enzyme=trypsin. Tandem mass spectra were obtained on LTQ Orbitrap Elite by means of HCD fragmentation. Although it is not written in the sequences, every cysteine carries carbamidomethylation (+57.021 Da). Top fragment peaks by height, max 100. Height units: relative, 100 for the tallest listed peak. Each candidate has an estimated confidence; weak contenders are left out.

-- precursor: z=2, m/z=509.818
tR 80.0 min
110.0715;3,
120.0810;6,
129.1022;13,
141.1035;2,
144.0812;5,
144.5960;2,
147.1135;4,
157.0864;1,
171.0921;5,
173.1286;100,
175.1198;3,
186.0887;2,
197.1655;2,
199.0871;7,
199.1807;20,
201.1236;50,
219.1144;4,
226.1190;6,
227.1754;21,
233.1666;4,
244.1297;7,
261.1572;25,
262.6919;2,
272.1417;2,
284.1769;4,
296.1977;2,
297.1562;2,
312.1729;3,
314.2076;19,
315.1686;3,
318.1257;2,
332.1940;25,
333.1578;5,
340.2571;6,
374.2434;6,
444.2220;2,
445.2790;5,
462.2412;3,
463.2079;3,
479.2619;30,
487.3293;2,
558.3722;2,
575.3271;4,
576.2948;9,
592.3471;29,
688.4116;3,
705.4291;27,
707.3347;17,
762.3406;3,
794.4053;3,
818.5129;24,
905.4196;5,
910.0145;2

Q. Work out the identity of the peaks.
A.
- y1 +K, 147.1135
- y2 +N, 261.1572
- y3 +A, 332.1940
- y4 +F, 479.2619
- y5 +I, 592.3471
- y6 +L, 705.4291
- y7 +L, 818.5129
- b2 +SL, 201.1236
- b3 +L, 314.2076
- y1-H2O, 129.1022
- y2-NH3, 244.1297
- y3-NH3, 315.1686
- y4-NH3, 462.2412
- y5-NH3, 575.3271
- y6-NH3, 688.4116
- b3-H2O, 296.1977
- a2, 173.1286
- int. AN, 186.0887
- int. LL-CO, 199.1807
- int. FA, 219.1144
- int. LL, 227.1754
- int. FAN, 333.1578
- int. LLL, 340.2571
- int. LIF, 374.2434
- int. LIFA, 445.2790
- int. LLIF, 487.3293
- immonium F, 120.0810

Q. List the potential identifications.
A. SLLLIFANK - 0.99

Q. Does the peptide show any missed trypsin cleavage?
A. There are none.

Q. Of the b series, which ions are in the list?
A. b2 and b3.

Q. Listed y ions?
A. y1, y2, y3, y4, y5, y6 and y7.